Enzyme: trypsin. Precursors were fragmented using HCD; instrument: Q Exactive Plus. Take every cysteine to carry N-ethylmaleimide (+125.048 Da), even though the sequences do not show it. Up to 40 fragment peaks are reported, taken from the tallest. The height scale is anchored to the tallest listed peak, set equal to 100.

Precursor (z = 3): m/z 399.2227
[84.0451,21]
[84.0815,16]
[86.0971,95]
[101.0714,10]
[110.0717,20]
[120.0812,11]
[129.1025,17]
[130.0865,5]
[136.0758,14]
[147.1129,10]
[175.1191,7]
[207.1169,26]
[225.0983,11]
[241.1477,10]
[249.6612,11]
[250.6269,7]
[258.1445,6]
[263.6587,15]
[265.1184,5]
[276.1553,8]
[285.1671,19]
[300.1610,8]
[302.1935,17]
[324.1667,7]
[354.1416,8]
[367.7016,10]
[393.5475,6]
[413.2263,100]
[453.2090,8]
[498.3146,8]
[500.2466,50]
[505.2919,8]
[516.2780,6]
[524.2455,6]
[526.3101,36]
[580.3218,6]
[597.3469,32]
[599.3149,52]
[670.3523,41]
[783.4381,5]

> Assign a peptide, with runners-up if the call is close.
#1 RQQLAVSHEK (high)

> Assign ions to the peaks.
{"84.05": "imm. E-H2O", "84.08": "imm. K-NH3", "86.10": "imm. L/I", "101.07": "imm. Q", "110.07": "imm. H", "129.10": "y1-H2O", "130.09": "y1-NH3", "147.11": "y1", "207.12": "b3++", "225.10": "SH internal", "250.63": "y4++", "258.14": "y2-H2O", "263.66": "b4++", "276.16": "y2", "285.17": "b2", "300.16": "y5++", "324.17": "VSH internal", "354.14": "SHE internal", "393.55": "p-NH3+++", "413.23": "b3", "453.21": "VSHE internal", "498.31": "a4", "500.25": "y4", "516.28": "b9-H2O++", "526.31": "b4", "580.32": "b5-NH3", "597.35": "b5", "599.31": "y5", "670.35": "y6"}

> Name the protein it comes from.
Protein purity of essence (poe, Q9VLT5), residues 2038 to 2047.

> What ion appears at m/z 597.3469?
Ion: b5. m/z: 597.3469. Corresponds to the first 5 residues (RQQLA), charge 1+.

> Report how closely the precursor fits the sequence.
Computed m/z 399.2229, giving -0.5 ppm error.

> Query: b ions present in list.
b2, b3, b4 and b5.